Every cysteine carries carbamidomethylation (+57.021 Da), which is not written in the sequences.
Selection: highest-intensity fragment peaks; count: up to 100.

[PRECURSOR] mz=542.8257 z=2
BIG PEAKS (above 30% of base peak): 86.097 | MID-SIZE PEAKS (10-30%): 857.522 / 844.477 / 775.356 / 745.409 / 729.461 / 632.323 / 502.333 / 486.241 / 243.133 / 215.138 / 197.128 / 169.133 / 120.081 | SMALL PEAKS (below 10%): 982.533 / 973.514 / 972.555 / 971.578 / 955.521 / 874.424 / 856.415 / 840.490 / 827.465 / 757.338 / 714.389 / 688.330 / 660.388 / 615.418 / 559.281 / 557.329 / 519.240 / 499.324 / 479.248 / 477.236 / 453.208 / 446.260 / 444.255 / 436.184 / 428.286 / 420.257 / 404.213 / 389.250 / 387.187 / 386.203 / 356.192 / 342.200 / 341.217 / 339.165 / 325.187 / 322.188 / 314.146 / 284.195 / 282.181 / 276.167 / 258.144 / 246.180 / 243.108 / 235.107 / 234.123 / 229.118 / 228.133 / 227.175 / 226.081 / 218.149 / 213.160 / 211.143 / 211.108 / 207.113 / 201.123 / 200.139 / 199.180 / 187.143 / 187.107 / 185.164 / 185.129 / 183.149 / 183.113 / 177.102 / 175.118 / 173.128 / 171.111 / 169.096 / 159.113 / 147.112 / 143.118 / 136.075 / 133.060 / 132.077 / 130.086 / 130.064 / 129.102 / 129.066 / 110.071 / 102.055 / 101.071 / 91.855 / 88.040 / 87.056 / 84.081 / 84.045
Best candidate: INQNLLLTR
P(correct): 99%
Next best: none
Formula: C47H85N15O14
Monoisotopic mass: 1083.6400 Da
Intensity explained: 34%
Bond coverage: 7 of 8
Source protein: SIT4-associating protein SAP155 (SAP155, P43612)
Protein positions: 333-341
Organism: Saccharomyces cerevisiae
Stretches of unproven order: I1-N2
Peak assignments: 84.045 imm Q-NH3; 86.097 imm L/I; 87.056 imm N; 101.071 imm Q; 175.118 y1; 200.139 a2; 211.108 b2-NH3; 228.133 b2; 276.167 y2; 339.165 b3-NH3; 341.217 int. NLL; 356.192 b3; 389.250 y3; 420.257 y7-H2O^2; 453.208 b4-NH3; 502.333 y4; 615.418 y5; 729.461 y6; 840.490 y7-NH3; 857.522 y7

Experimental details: The sample comes from Saccharomyces cerevisiae. Proteolytic enzyme: trypsin. Peptides were fragmented with HCD and the spectra were recorded on Q Exactive.